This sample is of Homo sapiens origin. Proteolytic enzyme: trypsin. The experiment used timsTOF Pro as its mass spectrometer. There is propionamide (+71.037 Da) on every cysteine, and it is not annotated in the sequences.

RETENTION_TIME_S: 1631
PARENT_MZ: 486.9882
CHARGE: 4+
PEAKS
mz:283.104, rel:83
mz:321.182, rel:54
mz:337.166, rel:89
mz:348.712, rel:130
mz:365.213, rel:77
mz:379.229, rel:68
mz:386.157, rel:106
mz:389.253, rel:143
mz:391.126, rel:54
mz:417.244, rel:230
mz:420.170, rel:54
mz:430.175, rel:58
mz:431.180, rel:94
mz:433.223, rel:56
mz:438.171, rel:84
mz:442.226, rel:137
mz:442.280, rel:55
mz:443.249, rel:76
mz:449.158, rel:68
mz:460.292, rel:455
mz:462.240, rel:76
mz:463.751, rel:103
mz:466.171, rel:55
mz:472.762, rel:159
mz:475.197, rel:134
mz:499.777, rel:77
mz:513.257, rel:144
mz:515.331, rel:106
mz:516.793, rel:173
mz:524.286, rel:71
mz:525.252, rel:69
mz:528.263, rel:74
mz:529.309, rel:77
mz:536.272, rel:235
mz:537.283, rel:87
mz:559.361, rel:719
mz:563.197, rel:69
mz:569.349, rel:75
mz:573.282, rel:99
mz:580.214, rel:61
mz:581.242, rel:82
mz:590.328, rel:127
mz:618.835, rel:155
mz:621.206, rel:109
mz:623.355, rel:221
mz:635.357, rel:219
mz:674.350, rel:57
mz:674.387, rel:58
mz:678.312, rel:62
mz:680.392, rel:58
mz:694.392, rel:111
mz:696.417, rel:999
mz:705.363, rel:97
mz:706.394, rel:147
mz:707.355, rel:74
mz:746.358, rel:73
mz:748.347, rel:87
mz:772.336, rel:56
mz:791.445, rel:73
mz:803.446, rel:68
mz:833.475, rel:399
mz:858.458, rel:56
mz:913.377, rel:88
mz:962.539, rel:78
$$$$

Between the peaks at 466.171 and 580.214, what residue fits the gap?
With a residue mass of 114.043, asparagine (N) matches the gap of 114.043.

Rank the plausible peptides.
YQCNEGFAQHHVATIR [0.99]

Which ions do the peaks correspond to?
- y8+++, 321.182
- y6++, 348.712
- y3, 389.253
- y7++, 417.244
- y4-H2O, 442.280
- b3-NH3, 449.158
- y4, 460.292
- b3, 466.171
- y8-NH3++, 472.762
- y9++, 516.793
- y5, 559.361
- b4-NH3, 563.197
- b4, 580.214
- y10++, 590.328
- y11++, 618.835
- y12-H2O++, 674.350
- y6, 696.417
- y7, 833.475

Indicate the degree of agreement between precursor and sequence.
With a calculated m/z of 486.9838, the error comes to +9.1 ppm.

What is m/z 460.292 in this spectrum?
m/z 460.292 corresponds to y4, i.e. the last 4 residues (ATIR), charge 1+.

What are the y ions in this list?
y3, y4, y5, y6, y7, y8, y9, y10 and y11.